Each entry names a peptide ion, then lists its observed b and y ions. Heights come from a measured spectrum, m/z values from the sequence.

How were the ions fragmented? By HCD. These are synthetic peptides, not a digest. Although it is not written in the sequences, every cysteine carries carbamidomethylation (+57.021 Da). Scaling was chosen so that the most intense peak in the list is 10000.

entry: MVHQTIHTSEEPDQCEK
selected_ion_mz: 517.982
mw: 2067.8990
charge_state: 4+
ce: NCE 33
peakList:
  147.113: 843  # y1
  231.116: 196  # b2
  276.155: 240  # y2
  282.626: 153  # y4++
  368.175: 1014  # b3
  388.666: 3245  # y6++
  424.216: 441  # b7++
  436.186: 1470  # y3
  474.740: 399  # b8++
  496.234: 580  # b4
  502.561: 123  # b13+++
  518.256: 10000  # b9++
  564.245: 1471  # y4
  582.777: 2598  # b10++
  597.281: 340  # b5
  647.298: 3140  # b11++
  679.272: 1786  # y5
  680.278: 742  # y11++
  710.365: 264  # b6
  753.338: 260  # b13++
  776.324: 1412  # y6
  847.424: 307  # b7
  948.472: 124  # b8

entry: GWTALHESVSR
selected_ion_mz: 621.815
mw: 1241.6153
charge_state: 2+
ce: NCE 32
peakList:
  175.119: 931  # y1
  244.108: 3896  # b2
  262.151: 530  # y2
  345.156: 2028  # b3
  357.680: 3389  # y6++
  361.219: 267  # y3
  414.222: 1326  # y7++
  416.193: 1128  # b4
  448.251: 2118  # y4
  449.741: 1888  # y8++
  500.265: 5498  # y9++
  529.277: 512  # b5
  577.294: 3853  # y5
  593.304: 866  # y10++
  666.336: 844  # b6
  714.353: 10000  # y6
  795.378: 473  # b7
  827.437: 4312  # y7
  882.410: 228  # b8
  898.474: 4277  # y8
  999.522: 4570  # y9
  1068.511: 153  # b10

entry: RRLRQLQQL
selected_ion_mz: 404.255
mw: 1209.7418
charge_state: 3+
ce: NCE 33
peakList:
  132.102: 3101  # y1
  157.108: 597  # b2++
  260.160: 85  # y2
  291.701: 1214  # b4++
  313.210: 182  # b2
  355.730: 1556  # b5++
  393.235: 1534  # y6++
  412.272: 6401  # b6++
  476.302: 10000  # b7++
  501.303: 182  # y4
  540.331: 2357  # b8++
  785.463: 116  # y6
  898.547: 205  # y7

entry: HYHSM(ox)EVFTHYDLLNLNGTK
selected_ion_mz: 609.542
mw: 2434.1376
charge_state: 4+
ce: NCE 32
peakList:
  147.113: 2362  # y1
  219.598: 1177  # b3++
  248.160: 894  # y2
  263.114: 1967  # b4++
  301.130: 3953  # b2
  305.182: 2323  # y3
  336.632: 2194  # b5++
  401.153: 5620  # b6++
  419.225: 3462  # y4
  429.185: 2009  # b10+++
  438.188: 1868  # b3
  450.687: 2996  # b7++
  521.882: 10000  # b12+++
  524.221: 1648  # b8++
  525.220: 1120  # b4
  532.309: 2800  # y5
  559.577: 1417  # b13+++
  574.745: 1400  # b9++
  597.272: 440  # b14+++
  635.286: 420  # b15+++
  643.275: 1324  # b10++
  644.338: 1726  # y11++
  646.352: 7437  # y6
  672.256: 349  # b5
  694.862: 541  # y12++
  724.806: 368  # b11++
  759.436: 4094  # y7
  766.700: 366  # y19+++
  768.396: 1704  # y13++
  782.320: 4412  # b12++
  801.298: 933  # b6
  817.930: 1116  # y14++
  838.862: 3047  # b13++
  872.520: 2727  # y8
  882.452: 1033  # y15++
  895.404: 1213  # b14++
  900.367: 848  # b7
  952.425: 934  # b15++
  987.547: 3818  # y9
  999.485: 208  # y17++
  1047.435: 487  # b8
  1148.483: 486  # b9
  1150.610: 2642  # y10
  1287.669: 238  # y11

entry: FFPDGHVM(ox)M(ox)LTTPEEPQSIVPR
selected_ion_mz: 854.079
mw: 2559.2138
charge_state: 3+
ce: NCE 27
peakList:
  175.119: 419  # y1
  272.172: 2194  # y2
  295.144: 2277  # b2
  371.240: 1416  # y3
  398.737: 2305  # y7++
  484.324: 285  # y4
  571.356: 1593  # y5
  576.306: 6729  # y10++
  604.267: 447  # b10++
  626.830: 1245  # y11++
  699.415: 250  # y6
  705.315: 316  # b12++
  796.468: 8052  # y7
  925.510: 2100  # y8
  1054.553: 1333  # y9
  1133.546: 3989  # y20++
  1151.605: 10000  # y10
  1207.527: 398  # b10
  1252.653: 2241  # y11
  1308.575: 459  # b11
  1353.701: 912  # y12
  1409.623: 1335  # b12

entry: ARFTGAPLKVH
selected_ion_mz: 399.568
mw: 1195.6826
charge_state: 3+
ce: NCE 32
peakList:
  156.077: 8223  # y1
  228.146: 1070  # b2
  255.145: 3979  # y2
  267.145: 144  # b5++
  297.192: 4106  # y5++
  302.664: 71  # b6++
  351.190: 53  # b7++
  375.214: 310  # b3
  383.240: 2852  # y3
  476.262: 432  # b4
  496.324: 3960  # y4
  521.314: 64  # b10++
  533.283: 10000  # b5
  593.377: 2186  # y5
  604.320: 6523  # b6
  664.414: 80  # y6
  814.457: 176  # b8

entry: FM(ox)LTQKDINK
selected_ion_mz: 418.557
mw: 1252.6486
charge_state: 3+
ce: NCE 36
peakList:
  147.113: 7402  # y1
  261.156: 10000  # y2
  295.111: 6582  # b2
  374.240: 5312  # y3
  408.195: 1046  # b3
  423.738: 2546  # y7++
  489.267: 9058  # y4
  617.362: 4431  # y5
  745.420: 1099  # y6
  846.468: 4119  # y7

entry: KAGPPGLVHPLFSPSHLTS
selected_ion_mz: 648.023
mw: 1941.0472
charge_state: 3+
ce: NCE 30
peakList:
  106.050: 3915  # y1
  200.139: 2850  # b2
  207.098: 1802  # y2
  229.124: 848  # y4++
  257.161: 1285  # b3
  429.253: 5566  # b9++
  457.241: 1335  # y4
  477.780: 1778  # b10++
  534.322: 2077  # b11++
  543.285: 4568  # y10++
  544.273: 954  # y5
  607.856: 2440  # b12++
  621.372: 1294  # b7
  641.325: 6382  # y6
  651.372: 3209  # b13++
  720.440: 7253  # b8
  728.357: 3179  # y7
  743.414: 10000  # b15++
  794.928: 1479  # y15++
  811.944: 4862  # b16++
  843.454: 3538  # y16++
  857.499: 9427  # b9
  871.965: 3763  # y17++
  875.426: 3244  # y8
  907.483: 4463  # y18++
  1085.563: 4046  # y10

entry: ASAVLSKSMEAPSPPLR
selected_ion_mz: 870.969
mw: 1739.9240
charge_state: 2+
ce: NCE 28
peakList:
  159.076: 123  # b2
  175.119: 888  # y1
  230.114: 979  # b3
  329.182: 4417  # b4
  442.266: 2489  # b5
  482.309: 2515  # y4
  529.298: 1656  # b6
  569.341: 450  # y5
  606.824: 1228  # y11++
  650.340: 2441  # y12++
  657.393: 1050  # b7
  666.393: 6978  # y6
  706.882: 3020  # y13++
  737.430: 4834  # y7
  744.425: 1536  # b8
  756.416: 1799  # y14++
  791.935: 1011  # y15++
  835.451: 229  # y16++
  866.473: 2917  # y8
  875.466: 953  # b9
  997.514: 3081  # y9
  1004.508: 2350  # b10
  1075.545: 2795  # b11
  1084.546: 10000  # y10
  1212.641: 3323  # y11
  1259.630: 789  # b13
  1299.673: 6313  # y12
  1412.757: 2698  # y13

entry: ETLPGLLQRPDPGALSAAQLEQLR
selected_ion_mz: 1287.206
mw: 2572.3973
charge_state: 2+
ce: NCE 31
peakList:
  175.119: 722  # y1
  288.203: 107  # y2
  416.262: 595  # y3
  611.340: 69  # b6
  658.388: 74  # y5
  857.484: 95  # y7
  861.468: 128  # y16++
  958.515: 70  # b19++
  1008.584: 424  # b9
  1015.553: 153  # y9
  1115.619: 141  # y21++
  1220.663: 9888  # b11
  1222.685: 1261  # y23++
  1353.749: 10000  # y13
  1565.828: 428  # y15